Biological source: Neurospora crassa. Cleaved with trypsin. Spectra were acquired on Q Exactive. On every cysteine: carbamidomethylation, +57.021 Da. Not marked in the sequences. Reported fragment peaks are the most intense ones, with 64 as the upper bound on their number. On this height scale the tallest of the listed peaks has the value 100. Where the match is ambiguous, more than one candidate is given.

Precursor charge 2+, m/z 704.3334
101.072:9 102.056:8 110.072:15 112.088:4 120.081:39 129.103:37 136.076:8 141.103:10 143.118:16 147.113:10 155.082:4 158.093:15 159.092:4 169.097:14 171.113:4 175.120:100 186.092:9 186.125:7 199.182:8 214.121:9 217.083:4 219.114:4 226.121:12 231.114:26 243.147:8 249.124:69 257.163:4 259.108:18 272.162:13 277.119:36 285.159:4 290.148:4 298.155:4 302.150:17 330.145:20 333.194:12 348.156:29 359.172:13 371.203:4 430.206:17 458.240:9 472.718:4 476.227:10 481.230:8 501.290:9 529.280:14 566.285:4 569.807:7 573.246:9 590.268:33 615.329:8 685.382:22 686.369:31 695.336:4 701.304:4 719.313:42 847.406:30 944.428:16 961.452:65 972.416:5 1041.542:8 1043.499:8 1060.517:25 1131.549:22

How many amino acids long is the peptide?
Its length is 11 residues.

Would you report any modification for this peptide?
None.

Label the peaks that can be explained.
175.120	y1 +R
290.148	y2 +D
476.227	y3 +W
590.268	y4 +N
719.313	y5 +E
847.406	y6 +K
961.452	y7 +N
481.230	y7^2
1060.517	y8 +V
1131.549	y9 +A
566.285	y9^2
277.119	b2 +EF
348.156	b3 +A
158.093	y1-NH3
573.246	y4-NH3
701.304	y5-H2O
944.428	y7-NH3
472.718	y7-NH3^2
1043.499	y8-NH3
259.108	b2-H2O
330.145	b3-H2O
102.056	a1
249.124	a2
695.336	p-H2O^2
143.118	internal AV-CO
171.113	internal AV
186.125	internal VN-CO
214.121	internal VN
219.114	internal FA
243.147	internal NK
285.159	internal AVN
112.088	Imm-R-NH3
120.081	Imm-F
159.092	Imm-W

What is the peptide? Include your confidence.
EFAVNKENWDR (confident)

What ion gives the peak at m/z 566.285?
m/z 566.285: y9^2, the last 9 residues (AVNKENWDR), charge 2+.

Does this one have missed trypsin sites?
missed=1; after K6.

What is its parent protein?
Diphthine methyl ester synthase (dph-5, Q7S949), residues 267 to 277.